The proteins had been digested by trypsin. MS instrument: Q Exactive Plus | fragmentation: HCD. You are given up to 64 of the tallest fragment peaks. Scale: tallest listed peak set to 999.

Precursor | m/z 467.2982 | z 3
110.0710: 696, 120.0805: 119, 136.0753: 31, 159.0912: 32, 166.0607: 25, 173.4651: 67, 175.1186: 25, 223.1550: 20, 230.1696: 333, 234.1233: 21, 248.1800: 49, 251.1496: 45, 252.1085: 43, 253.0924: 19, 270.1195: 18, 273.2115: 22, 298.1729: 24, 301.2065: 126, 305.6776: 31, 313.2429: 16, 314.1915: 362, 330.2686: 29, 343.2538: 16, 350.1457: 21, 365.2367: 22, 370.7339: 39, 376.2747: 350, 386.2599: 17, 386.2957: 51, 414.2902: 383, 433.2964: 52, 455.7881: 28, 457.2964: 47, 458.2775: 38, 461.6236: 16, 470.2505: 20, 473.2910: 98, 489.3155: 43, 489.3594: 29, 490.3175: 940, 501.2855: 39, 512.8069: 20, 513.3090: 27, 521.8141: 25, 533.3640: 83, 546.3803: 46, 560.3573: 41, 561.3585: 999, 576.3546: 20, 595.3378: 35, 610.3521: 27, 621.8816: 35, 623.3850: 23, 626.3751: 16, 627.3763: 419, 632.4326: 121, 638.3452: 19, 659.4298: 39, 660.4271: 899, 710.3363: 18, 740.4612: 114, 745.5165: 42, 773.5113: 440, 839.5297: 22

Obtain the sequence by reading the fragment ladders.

The precursor appears at m/z 467.2982 with charge 3+; its neutral mass is 1398.873 Da.

Beginning at water plus a proton (19.018), read the y ions from the C-terminus:
y1 376.2747: +357.2569 = K(+229.16)
y2 490.3175: +114.0428 = N
y3 627.3763: +137.0588 = H
y4 740.4612: +113.0849 = L/I
y5 839.5297: +99.0685 = V
Difference between MH+ and the last y ion: 560.35 = a stretch that the mass alone does not identify

From the N-terminus, the b series, with one proton (1.007) as its origin:
b1 301.2065: +300.1992 = A with the terminal +229.16
b2 414.2902: +113.0837 = L/I
b3 561.3585: +147.0683 = F
b4 660.4271: +99.0686 = V
b5 773.5113: +113.0842 = L/I
Taking water and the last b ion from MH+ leaves 608.36 = a stretch that the mass alone does not identify

So the match is (tmt)-AIFVLHNK(tmt), and its mass works out to 1398.875 Da. The steps do not tell L from I, so the letters chosen there are not shown by the ladders.

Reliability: very high
What each peak is: 561.3585 = b3, 490.3175 = y2, 660.4271 = b4, 110.0710 = imm. H, 773.5113 = b5, 627.3763 = y3, 414.2902 = b2, 314.1915 = y3++, 376.2747 = y1, 230.1696 = whole tag, 301.2065 = b1, 632.4326 = a4, 120.0805 = imm. F, 740.4612 = y4, 473.2910 = y2-NH3, 533.3640 = a3, 386.2957 = a2, 251.1496 = internal-LH, 252.1085 = internal-HN, 745.5165 = a5, 370.7339 = y4++, 305.6776 = y3-NH3++, 455.7881 = b6++, 610.3521 = y3-NH3, 839.5297 = y5, 273.2115 = a1, 223.1550 = internal-LH-CO, 512.8069 = b7++, 461.6236 = p-NH3+++